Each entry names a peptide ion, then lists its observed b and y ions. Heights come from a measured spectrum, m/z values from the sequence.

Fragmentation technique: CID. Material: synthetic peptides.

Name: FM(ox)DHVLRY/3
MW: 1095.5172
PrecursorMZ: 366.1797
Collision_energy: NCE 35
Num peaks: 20
182.081 27 y1+
226.137 7 y3++
274.102 167 b4++
275.671 241 y4++
295.111 55 b2+
323.636 84 b5++
338.182 96 y2+
344.200 113 y5++
380.178 2 b6++
401.714 541 y6++
410.138 33 b3+
451.266 556 y3+
458.229 34 b7++
475.232 999 y7++
547.197 283 b4+
550.335 200 y4+
646.265 5 b5+
687.394 5 y5+
759.349 1 b6+
802.421 4 y6+

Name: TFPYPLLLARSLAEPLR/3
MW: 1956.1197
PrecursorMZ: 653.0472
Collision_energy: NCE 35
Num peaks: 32
193.132 1 y3++
249.123 55 b2+
288.203 1 y2+
346.176 1 b3+
385.256 1 y3+
393.229 1 y7++
471.280 3 y8++
506.799 4 y9++
509.239 3 b4+
514.298 2 y4+
563.341 12 y10++
585.336 10 y5+
606.292 1 b5+
619.883 9 y11++
630.361 2 b11++
676.425 2 y12++
686.903 3 b12++
698.420 2 y6+
719.376 1 b6+
724.951 41 y13++
785.452 2 y7+
786.943 1 b14++
806.483 17 y14++
832.460 1 b7+
835.469 1 b15++
855.009 999 y15++
892.011 1 b16++
928.543 1 y16++
945.544 1 b8+
1012.590 1 y9+
1172.683 1 b10+
1259.715 1 b11+

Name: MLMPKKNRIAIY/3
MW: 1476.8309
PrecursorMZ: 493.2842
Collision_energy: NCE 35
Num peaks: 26
182.081 210 y1+
245.132 170 b2+
295.165 45 y2+
301.164 1 b5++
365.211 2 b6++
366.202 3 y3+
375.219 1 y6++
376.172 32 b3+
439.266 25 y7++
473.225 5 b4+
500.283 3 b8++
503.314 35 y8++
551.840 351 y9++
556.825 8 b9++
592.344 51 b10++
601.320 1 b5+
617.360 999 y10++
635.388 34 y5+
648.886 489 b11++
673.902 877 y11++
729.415 3 b6+
749.430 13 y6+
877.525 10 y7+
1005.620 1 y8+
1102.673 1 y9+
1183.680 1 b10+

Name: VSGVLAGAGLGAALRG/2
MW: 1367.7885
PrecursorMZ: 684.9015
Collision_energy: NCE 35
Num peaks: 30
232.140 49 y2+
244.129 60 b3+
343.198 85 b4+
345.224 71 y3+
393.235 13 y9++
416.262 146 y4+
456.282 144 b5+
457.264 46 y11++
487.299 136 y5+
527.319 276 b6+
544.320 496 y6+
563.341 41 y13++
584.340 105 b7+
647.385 777 b15++
655.377 190 b8+
657.404 248 y7+
712.399 52 b9+
714.426 534 y8+
785.463 221 y9+
825.483 255 b10+
842.484 999 y10+
882.504 97 b11+
913.521 652 y11+
953.541 92 b12+
1024.579 77 b13+
1026.605 468 y12+
1125.674 17 y13+
1137.663 69 b14+
1182.695 26 y14+
1269.727 9 y15+

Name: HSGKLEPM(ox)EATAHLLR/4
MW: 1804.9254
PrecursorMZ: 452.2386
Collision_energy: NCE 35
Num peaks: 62
137.410 1 b4+++
141.563 6 b3++
175.104 54 b5+++
175.119 54 y1+
180.120 10 y4+++
201.147 46 y3++
203.799 7 y5+++
205.611 9 b4++
218.119 7 b6+++
225.098 60 b2+
250.470 7 b7+++
261.161 24 y7+++
262.153 21 b5++
269.677 261 y4++
282.120 27 b3+
288.203 213 y2+
299.481 21 b8+++
304.175 8 y8+++
305.195 84 y5++
326.674 128 b6++
342.496 23 b9+++
353.187 86 y9+++
355.719 69 y6++
366.175 41 b10+++
375.201 59 b7++
385.538 999 y10+++
391.238 173 y7++
399.857 52 b11+++
401.287 538 y3+
410.215 53 b4+
428.552 65 y11+++
455.759 20 y8++
466.247 16 y12+++
469.222 240 b13+++
506.917 103 b14+++
508.945 47 y13+++
513.240 162 b9++
523.299 27 b5+
527.952 220 y14+++
529.277 79 y9++
538.346 241 y4+
544.612 53 b15+++
548.758 105 b10++
556.963 701 y15+++
577.803 542 y10++
599.282 100 b11++
609.383 93 y5+
634.801 264 b12++
642.324 33 y11++
652.341 173 b6+
698.866 59 y12++
703.330 53 b13++
710.431 66 y6+
749.394 6 b7+
759.872 4 b14++
762.914 10 y13++
781.468 45 y7+
791.424 11 y14++
816.414 4 b15++
896.429 12 b8+
910.510 33 y8+
1096.509 4 b10+

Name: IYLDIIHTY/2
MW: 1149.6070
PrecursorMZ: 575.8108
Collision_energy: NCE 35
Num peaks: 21
182.081 12 y1+
267.140 1 y4++
277.155 399 b2+
283.129 39 y2+
381.195 1 y6++
390.239 81 b3+
420.188 125 y3+
434.750 3 b7++
437.737 18 y7++
485.274 27 b8++
505.266 100 b4+
519.269 31 y8++
533.272 179 y4+
618.350 123 b5+
646.356 88 y5+
731.434 73 b6+
761.383 315 y6+
868.493 54 b7+
874.467 999 y7+
969.540 23 b8+
1037.530 72 y8+

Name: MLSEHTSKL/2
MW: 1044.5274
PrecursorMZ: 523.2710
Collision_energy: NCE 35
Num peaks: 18
245.132 264 b2+
260.197 44 y2+
293.171 29 y5++
332.164 56 b3+
347.229 75 y3+
401.209 280 y7++
448.277 127 y4+
457.724 638 b8++
457.751 638 y8++
461.206 57 b4+
585.336 173 y5+
598.265 114 b5+
699.313 73 b6+
714.378 98 y6+
786.345 146 b7+
801.410 999 y7+
914.440 175 b8+
914.494 175 y8+

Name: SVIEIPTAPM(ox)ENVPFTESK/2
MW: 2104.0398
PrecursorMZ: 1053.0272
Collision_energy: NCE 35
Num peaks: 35
300.192 9 b3+
363.187 10 y3+
429.234 187 b4+
464.235 29 y4+
542.318 194 b5+
599.276 3 y10++
611.304 14 y5+
639.371 9 b6+
647.803 41 y11++
683.321 20 y12++
708.356 659 y6+
733.845 2 y13++
740.419 24 b7+
782.372 655 y14++
807.425 52 y7+
811.456 235 b8+
908.509 4 b9+
921.468 32 y8+
1009.511 6 y18++
1184.587 9 b11+
1197.546 8 y10+
1294.598 688 y11+
1298.630 16 b12+
1365.635 95 y12+
1397.698 301 b13+
1466.683 28 y13+
1494.751 3 b14+
1563.736 999 y14+
1641.819 11 b15+
1676.820 23 y15+
1742.867 14 b16+
1805.863 4 y16+
1871.910 19 b17+
1918.947 1 y17+
1958.942 3 b18+

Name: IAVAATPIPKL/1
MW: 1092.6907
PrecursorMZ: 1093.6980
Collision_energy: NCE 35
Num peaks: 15
355.234 16 b4+
357.250 426 y3+
426.271 36 b5+
470.334 24 y4+
527.319 116 b6+
567.386 999 y5+
624.372 131 b7+
668.434 231 y6+
737.456 317 b8+
739.471 124 y7+
810.508 209 y8+
834.508 12 b9+
909.577 129 y9+
962.603 114 b10+
980.614 206 y10+

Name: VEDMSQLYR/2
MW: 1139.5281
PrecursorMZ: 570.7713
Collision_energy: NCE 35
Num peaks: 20
175.119 51 y1+
229.118 265 b2+
290.166 1 y4++
333.682 1 y5++
338.182 301 y2+
344.145 210 b3+
399.202 84 y6++
451.266 157 y3+
456.716 23 y7++
475.186 69 b4+
521.237 47 y8++
562.218 160 b5+
579.325 128 y4+
666.357 400 y5+
690.276 58 b6+
797.397 175 y6+
803.360 149 b7+
912.424 999 y7+
966.424 94 b8+
1041.467 59 y8+

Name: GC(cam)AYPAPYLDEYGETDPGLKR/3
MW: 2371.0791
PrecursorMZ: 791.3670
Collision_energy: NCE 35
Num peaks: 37
237.163 1 y4++
285.690 11 y5++
289.096 41 b3+
303.214 1 y2+
343.203 1 y6++
452.160 60 b4+
458.248 1 y8++
473.319 2 y4+
549.213 3 b5+
568.291 2 y10++
570.372 34 y5+
620.250 8 b6+
632.812 1 y11++
685.399 1 y6+
690.326 1 y12++
717.302 1 b7+
746.868 2 y13++
828.399 1 y14++
876.926 27 y15++
880.366 1 b8+
912.444 19 y16++
915.489 1 y8+
960.971 999 y17++
972.511 1 y9+
993.450 1 b9+
1042.502 183 y18++
1078.021 193 y19++
1108.477 1 b10+
1135.574 1 y10+
1237.519 1 b11+
1264.617 3 y11+
1379.644 1 y12+
1400.583 1 b12+
1586.647 3 b14+
1655.791 1 y14+
1802.721 3 b16+
1823.881 1 y16+

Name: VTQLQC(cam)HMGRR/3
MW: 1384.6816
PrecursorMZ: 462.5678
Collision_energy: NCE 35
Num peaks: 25
166.114 3 y2++
175.119 10 y1+
194.624 2 y3++
201.123 95 b2+
260.145 5 y4++
328.674 13 y5++
329.182 23 b3+
331.220 2 y2+
388.242 6 y3+
408.689 58 y6++
434.211 19 b7++
442.266 59 b4+
472.719 111 y7++
519.282 4 y4+
529.261 332 y8++
570.325 15 b5+
593.290 999 y9++
606.292 12 b10++
643.814 393 y10++
656.341 1 y5+
730.355 1 b6+
867.414 1 b7+
998.455 1 b8+
1055.476 1 b9+
1185.573 1 y9+

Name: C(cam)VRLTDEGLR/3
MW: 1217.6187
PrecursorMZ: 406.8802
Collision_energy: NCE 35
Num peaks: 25
173.116 41 y3++
175.119 226 y1+
208.607 26 b3++
237.637 25 y4++
260.106 133 b2+
265.149 94 b4++
288.203 160 y2+
295.151 143 y5++
315.673 312 b5++
345.224 999 y3+
373.187 674 b6++
416.207 105 b3+
437.708 339 b7++
466.219 81 b8++
474.267 777 y4+
480.267 928 y8++
529.292 202 b4+
529.801 267 y9++
589.294 538 y5+
630.339 176 b5+
690.342 48 y6+
745.366 125 b6+
803.426 14 y7+
874.409 3 b7+
931.430 16 b8+